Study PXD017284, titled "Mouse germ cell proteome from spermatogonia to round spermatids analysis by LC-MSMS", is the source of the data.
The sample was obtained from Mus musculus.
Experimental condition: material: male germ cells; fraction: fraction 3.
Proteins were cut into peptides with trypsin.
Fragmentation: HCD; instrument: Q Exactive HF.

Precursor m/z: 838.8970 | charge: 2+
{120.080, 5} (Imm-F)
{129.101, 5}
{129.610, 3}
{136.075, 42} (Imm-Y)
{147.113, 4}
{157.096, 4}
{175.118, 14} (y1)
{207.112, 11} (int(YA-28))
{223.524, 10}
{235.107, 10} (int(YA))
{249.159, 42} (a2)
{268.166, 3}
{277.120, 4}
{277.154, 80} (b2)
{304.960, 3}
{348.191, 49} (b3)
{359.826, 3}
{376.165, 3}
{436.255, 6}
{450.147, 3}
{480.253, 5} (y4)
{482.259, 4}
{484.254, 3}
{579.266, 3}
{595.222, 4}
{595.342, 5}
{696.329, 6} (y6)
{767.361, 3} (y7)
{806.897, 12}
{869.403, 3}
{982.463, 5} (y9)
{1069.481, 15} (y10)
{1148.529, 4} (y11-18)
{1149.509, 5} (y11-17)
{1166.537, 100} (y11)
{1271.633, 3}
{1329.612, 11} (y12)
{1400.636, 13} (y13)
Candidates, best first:
1. IYAYPSNTASETGFR (almost certain)
Precursor mass error: -2.8 ppm
Matched intensity: 83%
Backbone bonds with an ion: 9 of 14
Protein: Transmembrane protein 192 (Tmem192, Q9CXT7)
Protein positions: 212-226
Species: Mus musculus
Measured neutral mass: 1675.779 Da
Order not shown by the fragments: I1-Y2, N7-T8, S10-E11, T12-F14